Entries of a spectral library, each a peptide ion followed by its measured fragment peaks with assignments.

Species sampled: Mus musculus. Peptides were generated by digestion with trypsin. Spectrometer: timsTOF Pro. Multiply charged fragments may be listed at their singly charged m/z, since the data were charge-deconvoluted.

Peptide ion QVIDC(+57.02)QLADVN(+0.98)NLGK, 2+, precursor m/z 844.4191
215.13 10
228.13 9 b2
273.10 8
325.19 8
341.22 10 b3
389.15 8 int. IDC(+57.02)
404.13 15
431.27 8 y4
439.20 12
447.19 18
456.24 15 b4
470.25 10
506.27 8
534.22 15
546.29 38 y5
558.27 7
571.24 8
580.72 7
599.24 10 b5-NH3
608.79 7
617.80 14
618.28 9
628.28 8
633.24 12
636.17 8
645.35 19 y6
657.35 8
668.28 15
687.31 10
698.76 7
716.35 9
723.34 9
730.84 7 y13^2+
760.38 33 y7
770.98 8
789.86 8
814.40 8 y8-NH3
823.88 15
826.42 10
827.39 16
831.42 60 y8
846.86 7
887.41 8
894.39 9
944.51 17 y9
1009.46 9
1016.57 11
1040.45 31
1055.53 7 y10-NH3
1072.56 18 y10
1130.51 14
1211.56 7
1226.55 9
1232.55 15
1239.54 7
1266.55 9
1347.61 9 y12
1354.57 11 b12-NH3
1492.70 9
1580.72 15
1669.82 41
1687.82 67 precursor
1690.79 100
1999.91 7
Probability correct: 0.90
Runners-up: QVIDC(+57.02)QLADVNN(+0.98)LGK (prob. 0.10)